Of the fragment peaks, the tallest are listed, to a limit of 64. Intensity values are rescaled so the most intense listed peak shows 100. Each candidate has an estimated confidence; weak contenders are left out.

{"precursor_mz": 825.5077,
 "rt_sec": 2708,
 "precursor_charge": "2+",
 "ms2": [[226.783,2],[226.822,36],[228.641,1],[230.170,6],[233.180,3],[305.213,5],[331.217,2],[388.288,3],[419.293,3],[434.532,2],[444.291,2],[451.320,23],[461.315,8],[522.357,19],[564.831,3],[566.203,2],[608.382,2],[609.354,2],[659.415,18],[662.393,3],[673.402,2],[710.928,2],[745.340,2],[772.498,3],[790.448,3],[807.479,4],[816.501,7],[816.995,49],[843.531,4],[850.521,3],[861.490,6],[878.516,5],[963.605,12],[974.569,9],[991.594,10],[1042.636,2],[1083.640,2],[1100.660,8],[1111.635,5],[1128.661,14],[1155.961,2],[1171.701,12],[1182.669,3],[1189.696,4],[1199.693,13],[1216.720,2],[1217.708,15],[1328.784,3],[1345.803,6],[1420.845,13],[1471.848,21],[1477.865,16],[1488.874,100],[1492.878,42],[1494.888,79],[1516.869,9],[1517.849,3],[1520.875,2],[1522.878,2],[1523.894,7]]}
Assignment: (+304.21)-RFAQAIHAK(+304.21) [0.99]
Modifications: a TMTpro tag on the N-terminus and a TMTpro tag on K9; Chemical formula: C63[13C]14H126N18[15N]4O17; Theoretical neutral mass: 1649.0022 Da; Mass error: -0.8 ppm; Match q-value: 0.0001; Residues whose order the peaks leave open: A3-Q4
Fragment matches:
m/z 305.21: whole tag
m/z 451.32: y1
m/z 461.32: b1
m/z 522.36: y2
m/z 564.83: b7²⁺
m/z 608.38: b2
m/z 659.42: y3
m/z 662.39: b3-NH3
m/z 772.50: y4
m/z 790.45: b4-NH3
m/z 807.48: b4
m/z 816.50: p-H2O²⁺
m/z 817.00: p-NH3²⁺
m/z 843.53: y5
m/z 850.52: a5
m/z 861.49: b5-NH3
m/z 878.52: b5
m/z 963.61: a6
m/z 974.57: b6-NH3
m/z 991.59: b6
m/z 1042.64: y7
m/z 1100.66: a7
m/z 1111.64: b7-NH3
m/z 1128.66: b7
m/z 1171.70: a8
m/z 1182.67: b8-NH3
m/z 1189.70: y8
m/z 1199.69: b8

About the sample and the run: Proteins were proteolysed with trypsin. Measurements were performed with Orbitrap Fusion Lumos as the instrument.